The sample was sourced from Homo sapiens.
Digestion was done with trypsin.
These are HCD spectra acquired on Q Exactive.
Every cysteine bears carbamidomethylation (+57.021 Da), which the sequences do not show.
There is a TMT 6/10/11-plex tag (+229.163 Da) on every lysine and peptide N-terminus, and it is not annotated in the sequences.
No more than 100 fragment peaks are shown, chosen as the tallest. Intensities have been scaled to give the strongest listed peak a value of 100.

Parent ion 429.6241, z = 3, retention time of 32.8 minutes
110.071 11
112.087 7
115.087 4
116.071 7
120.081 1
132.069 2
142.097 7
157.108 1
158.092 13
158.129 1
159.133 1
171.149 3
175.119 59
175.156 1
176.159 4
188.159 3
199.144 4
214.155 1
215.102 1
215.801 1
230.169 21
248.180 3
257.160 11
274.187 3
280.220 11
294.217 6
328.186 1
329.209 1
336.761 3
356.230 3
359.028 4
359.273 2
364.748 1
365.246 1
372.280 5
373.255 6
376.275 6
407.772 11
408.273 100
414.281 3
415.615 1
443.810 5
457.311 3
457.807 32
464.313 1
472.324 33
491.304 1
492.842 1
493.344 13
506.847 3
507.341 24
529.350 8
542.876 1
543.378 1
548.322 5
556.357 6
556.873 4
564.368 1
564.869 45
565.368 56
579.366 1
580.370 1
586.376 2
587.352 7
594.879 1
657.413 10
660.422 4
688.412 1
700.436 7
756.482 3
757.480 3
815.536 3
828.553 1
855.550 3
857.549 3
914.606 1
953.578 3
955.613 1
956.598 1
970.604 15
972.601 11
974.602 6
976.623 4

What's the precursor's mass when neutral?
Neutral mass = 3 × (m/z − 1.00728) = 1285.850 Da.

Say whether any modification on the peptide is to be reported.
No, none.

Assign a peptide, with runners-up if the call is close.
1. KLDVVVR [0.99]

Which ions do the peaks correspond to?
immonium R-NH3 (112.087), y1-H2O (157.108), y1-NH3 (158.092), VV-CO internal (171.149), y1 (175.119), VV internal (199.144), DV internal (215.102), intact tag (230.169), y2-NH3 (257.160), y2 (274.187), b1(2+) (294.217), LDV internal (328.186), y3-NH3 (356.230), y3 (373.255), b3(2+) (408.273), b4(2+) (457.807), y4 (472.324), b5(2+) (507.341), b6(2+) (556.873), y5 (587.352), y6 (700.436), b3 (815.536), b4 (914.606)

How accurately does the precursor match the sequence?
The theoretical value, m/z 429.6235, yields a relative error of +1.3 ppm.